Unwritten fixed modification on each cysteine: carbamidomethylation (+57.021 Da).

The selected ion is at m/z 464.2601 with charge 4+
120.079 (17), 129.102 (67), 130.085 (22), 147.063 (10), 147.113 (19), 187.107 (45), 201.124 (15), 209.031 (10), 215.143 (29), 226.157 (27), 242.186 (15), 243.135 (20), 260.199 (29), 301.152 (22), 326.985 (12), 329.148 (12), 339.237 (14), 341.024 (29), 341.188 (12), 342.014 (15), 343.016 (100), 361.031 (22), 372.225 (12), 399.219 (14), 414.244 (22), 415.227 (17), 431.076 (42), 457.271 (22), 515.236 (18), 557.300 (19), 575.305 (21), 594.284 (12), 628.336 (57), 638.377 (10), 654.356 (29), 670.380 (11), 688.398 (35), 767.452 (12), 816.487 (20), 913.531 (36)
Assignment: IKGDVDVDVPKLEADLK 99%
Modified residues: none
Elemental formula: C82H140N20O28
Calculated monoisotopic mass: 1853.0146 Da
Precursor mass error: -1.8 ppm
Bond coverage: 8 of 16
Identified fragments:
m/z 129.102: y1-H2O+
m/z 628.336: b6+
m/z 913.531: y8+
m/z 688.398: y6+
m/z 260.199: y2+
m/z 301.152: internal KGD
m/z 130.085: y1-NH3+
m/z 457.271: y8++
m/z 575.305: y5+
m/z 816.487: y7+
m/z 147.113: y1+
m/z 557.300: y5-H2O+
m/z 242.186: b2+
m/z 670.380: y6-H2O+

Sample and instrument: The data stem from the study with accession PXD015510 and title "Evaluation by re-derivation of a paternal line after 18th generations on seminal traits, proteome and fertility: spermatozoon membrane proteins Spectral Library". The specimen is from Oryctolagus cuniculus cuniculus. The sample: strain: paternal line R; material: spermatozoa. The protease used was trypsin. Instrument used: TripleTOF 5600.